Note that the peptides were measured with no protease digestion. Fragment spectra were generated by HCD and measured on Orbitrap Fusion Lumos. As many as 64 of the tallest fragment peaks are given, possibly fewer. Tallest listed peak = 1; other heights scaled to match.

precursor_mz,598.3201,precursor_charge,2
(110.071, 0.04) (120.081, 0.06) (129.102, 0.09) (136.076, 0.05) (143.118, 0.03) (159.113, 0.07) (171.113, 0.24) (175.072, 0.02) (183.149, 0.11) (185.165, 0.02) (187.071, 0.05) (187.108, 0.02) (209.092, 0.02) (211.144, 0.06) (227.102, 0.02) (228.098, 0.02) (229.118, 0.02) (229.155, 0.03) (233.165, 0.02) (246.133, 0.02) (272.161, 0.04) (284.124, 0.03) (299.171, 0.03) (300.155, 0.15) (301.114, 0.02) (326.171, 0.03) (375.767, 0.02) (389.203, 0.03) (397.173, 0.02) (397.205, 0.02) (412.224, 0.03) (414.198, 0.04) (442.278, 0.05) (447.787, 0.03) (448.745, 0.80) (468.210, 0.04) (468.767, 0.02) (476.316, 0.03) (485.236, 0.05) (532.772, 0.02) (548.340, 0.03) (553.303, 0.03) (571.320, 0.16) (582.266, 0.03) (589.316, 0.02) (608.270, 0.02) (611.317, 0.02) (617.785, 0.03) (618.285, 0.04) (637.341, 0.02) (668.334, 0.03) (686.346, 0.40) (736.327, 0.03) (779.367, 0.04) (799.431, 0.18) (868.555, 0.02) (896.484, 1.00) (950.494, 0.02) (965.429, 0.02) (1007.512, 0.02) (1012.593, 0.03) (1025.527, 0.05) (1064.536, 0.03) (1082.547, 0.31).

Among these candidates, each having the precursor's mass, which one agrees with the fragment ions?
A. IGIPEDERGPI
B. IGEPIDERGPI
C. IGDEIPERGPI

Pick B, IGEPIDERGPI.

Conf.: 99%
Fragment ions: y2 +PI 229.155, y4 +RG 442.278, y5 +E 571.320, y6 +D 686.346, y7 +I 799.431, y8 +P 896.484, y8 2+ 448.745, y9 +E 1025.527, y10 +G 1082.547, b2 +IG 171.113, b3 +E 300.155, b4 +P 397.205, b10 1064.536, b10 2+ 532.772, y2-H2O 211.144, y6-H2O 668.334, y9-H2O 1007.512, a2 143.118, a3 272.161, p-H2O 2+ 589.316, int GE 187.071, int EP-H2O 209.092, int EP 227.102, int ID 229.118, int GEP 284.124, int PID 326.171, int PIDER 611.317